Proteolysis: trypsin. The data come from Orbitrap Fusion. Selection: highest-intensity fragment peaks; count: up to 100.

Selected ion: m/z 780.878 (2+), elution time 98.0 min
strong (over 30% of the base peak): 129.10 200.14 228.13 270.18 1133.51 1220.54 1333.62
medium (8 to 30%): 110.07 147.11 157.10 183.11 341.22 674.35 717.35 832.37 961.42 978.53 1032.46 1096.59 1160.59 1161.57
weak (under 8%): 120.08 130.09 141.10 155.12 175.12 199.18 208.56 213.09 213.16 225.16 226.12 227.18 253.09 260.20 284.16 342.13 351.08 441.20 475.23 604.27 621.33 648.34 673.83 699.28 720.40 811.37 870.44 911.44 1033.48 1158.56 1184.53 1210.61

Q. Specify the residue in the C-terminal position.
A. R (arginine).

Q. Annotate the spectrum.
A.
  175.12 y1
  475.23 y4
  604.27 y5
  717.35 y6
  961.42 y8
  1032.46 y9
  1133.51 y10
  1220.54 y11
  1333.62 y12
  228.13 b2
  341.22 b3
  200.14 a2
  199.18 int. IL-CO
  227.18 int. IL

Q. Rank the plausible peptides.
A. NILSTAEDLENGER
Certainty: 99%

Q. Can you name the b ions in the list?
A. b2 and b3.